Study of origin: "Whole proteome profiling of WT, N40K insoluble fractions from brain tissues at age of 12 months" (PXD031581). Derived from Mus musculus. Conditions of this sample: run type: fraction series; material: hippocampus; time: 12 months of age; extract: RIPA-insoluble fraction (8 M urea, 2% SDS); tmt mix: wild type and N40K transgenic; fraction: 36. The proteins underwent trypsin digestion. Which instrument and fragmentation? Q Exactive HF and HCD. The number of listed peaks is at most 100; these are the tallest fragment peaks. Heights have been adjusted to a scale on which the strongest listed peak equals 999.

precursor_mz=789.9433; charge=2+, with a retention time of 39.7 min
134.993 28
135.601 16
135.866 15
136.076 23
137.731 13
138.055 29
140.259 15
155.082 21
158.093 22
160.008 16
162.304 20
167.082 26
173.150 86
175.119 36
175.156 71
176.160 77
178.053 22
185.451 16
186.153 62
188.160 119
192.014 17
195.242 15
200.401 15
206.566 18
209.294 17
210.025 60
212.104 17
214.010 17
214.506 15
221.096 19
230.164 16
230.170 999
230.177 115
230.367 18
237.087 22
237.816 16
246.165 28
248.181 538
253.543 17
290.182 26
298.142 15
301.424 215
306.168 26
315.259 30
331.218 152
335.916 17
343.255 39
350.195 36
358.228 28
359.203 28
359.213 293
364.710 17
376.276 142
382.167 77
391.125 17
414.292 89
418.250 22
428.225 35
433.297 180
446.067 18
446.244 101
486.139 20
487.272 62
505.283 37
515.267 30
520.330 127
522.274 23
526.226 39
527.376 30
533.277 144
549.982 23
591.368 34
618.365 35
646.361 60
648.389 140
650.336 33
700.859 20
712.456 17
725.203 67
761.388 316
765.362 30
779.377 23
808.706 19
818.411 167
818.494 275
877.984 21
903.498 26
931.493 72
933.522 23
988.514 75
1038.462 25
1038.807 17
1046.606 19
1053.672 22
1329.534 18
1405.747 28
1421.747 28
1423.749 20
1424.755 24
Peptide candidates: {"[+229.1629]-ESSLDGLGASGK[+229.1629]": 0.99}
Modifications: a TMT 6/10/11-plex tag on the N-terminus and a TMT 6/10/11-plex tag on K12
Chemical formula: C61[13C]8H117N15[15N]2O24
Theoretical neutral mass: 1577.8666 Da
Precursor error: +3.4 ppm
Protein: RelA-associated inhibitor (Ppp1r13l, Q5I1X5)
Protein's organism: Mus musculus
Observed mass: 1577.872 Da
Residues the ladder does not order: none
Explained peaks:
| m/z | ion |
|---|---|
| 376.276 | y1 |
| 433.297 | y2 |
| 520.330 | y3 |
| 591.368 | y4 |
| 648.389 | y5 |
| 818.494 | y7 |
| 933.522 | y8 |
| 1046.606 | y9 |
| 359.213 | b1 |
| 446.244 | b2 |
| 533.277 | b3 |
| 646.361 | b4 |
| 761.388 | b5 |
| 818.411 | b6 |
| 931.493 | b7 |
| 988.514 | b8 |
| 515.267 | b3-18 |
| 331.218 | a1 |
| 418.250 | a2 |
| 505.283 | a3 |
| 618.365 | a4 |
| 903.498 | a7 |
| 230.170 | whole tag |